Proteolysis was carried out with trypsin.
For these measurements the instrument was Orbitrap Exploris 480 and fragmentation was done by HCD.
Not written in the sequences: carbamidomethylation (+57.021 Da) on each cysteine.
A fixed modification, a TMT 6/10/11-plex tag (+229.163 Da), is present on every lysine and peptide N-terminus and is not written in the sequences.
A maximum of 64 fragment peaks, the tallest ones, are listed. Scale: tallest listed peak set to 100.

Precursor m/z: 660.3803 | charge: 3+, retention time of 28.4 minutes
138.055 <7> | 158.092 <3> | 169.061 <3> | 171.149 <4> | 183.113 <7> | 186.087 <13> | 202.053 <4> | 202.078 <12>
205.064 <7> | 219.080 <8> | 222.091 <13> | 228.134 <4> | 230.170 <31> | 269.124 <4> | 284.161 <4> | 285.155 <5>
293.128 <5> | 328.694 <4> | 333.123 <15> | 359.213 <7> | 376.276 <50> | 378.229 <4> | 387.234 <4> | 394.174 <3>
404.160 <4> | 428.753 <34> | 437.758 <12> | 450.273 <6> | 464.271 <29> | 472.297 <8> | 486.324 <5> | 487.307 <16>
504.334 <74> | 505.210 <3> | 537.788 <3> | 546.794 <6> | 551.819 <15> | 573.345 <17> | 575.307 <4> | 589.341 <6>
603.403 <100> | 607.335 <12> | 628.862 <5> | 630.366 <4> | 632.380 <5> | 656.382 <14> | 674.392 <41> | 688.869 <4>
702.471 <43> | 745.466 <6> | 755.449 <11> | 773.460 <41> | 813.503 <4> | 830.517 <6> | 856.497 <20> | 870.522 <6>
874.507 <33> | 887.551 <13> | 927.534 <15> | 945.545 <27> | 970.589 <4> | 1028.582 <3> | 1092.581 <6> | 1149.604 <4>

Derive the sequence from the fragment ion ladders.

The precursor at m/z 660.3803, charge 3+, has a neutral mass of 1978.119 Da.

Reading the y ions from the C-terminus, with water plus a proton (19.018) as the start:
y1 376.276: +357.258 = K(+229.16)
y2 504.334: +128.058 = Q
y3 603.403: +99.069 = V
y4 702.471: +99.068 = V
y6 887.551: +185.080 = perhaps A + N, or G + Q (order unknown)
From the last y ion to the whole peptide (MH+): 1091.58 = a gap, left open

b series, reading in from the N-terminus, initial value a proton (1.007):
b1 359.213: +358.206 = E with the terminal +229.16
b2 472.297: +113.084 = L/I
b3 573.345: +101.048 = T
b4 674.392: +101.047 = T
b5 773.460: +99.068 = V
b6 874.507: +101.047 = T
b7 945.545: +71.038 = A
b8 1092.581: +147.036 = M(+15.99)
b9 1149.604: +57.023 = G

Between the cleavages of b 1149.604 and y 702.471, by the precursor mass: 128.06 = Q

It matches ELTTVTAM[+15.9949]GQVVQK, which is 1978.117 Da by calculation. Caveat: nothing in these steps tells L from I.

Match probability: 99%
Fragment assignments: y1 = 376.276, y2 = 504.334, y3 = 603.403, y4 = 702.471, y6 = 887.551, b1 = 359.213, b2 = 472.297, b3 = 573.345, b4 = 674.392, b5 = 773.460, b6 = 874.507, b7 = 945.545, b8 = 1092.581, b9 = 1149.604, y2-H2O = 486.324, y2-NH3 = 487.307, y5-NH3 = 813.503, y6-NH3 = 870.522, y7-CH4SO = 970.589, b4-H2O = 656.382, b5-H2O = 755.449, b6-H2O = 856.497, b7-H2O = 927.534, b8-CH4SO = 1028.582, a5 = 745.466, int. GQ-CO = 158.092, int. GQ = 186.087, int. M[+15.9949]G = 205.064, int. AM[+15.9949] = 219.080, int. QV = 228.134, int. GQV = 285.155, int. M[+15.9949]GQ = 333.123, int. AM[+15.9949]GQ = 404.160, whole tag = 230.170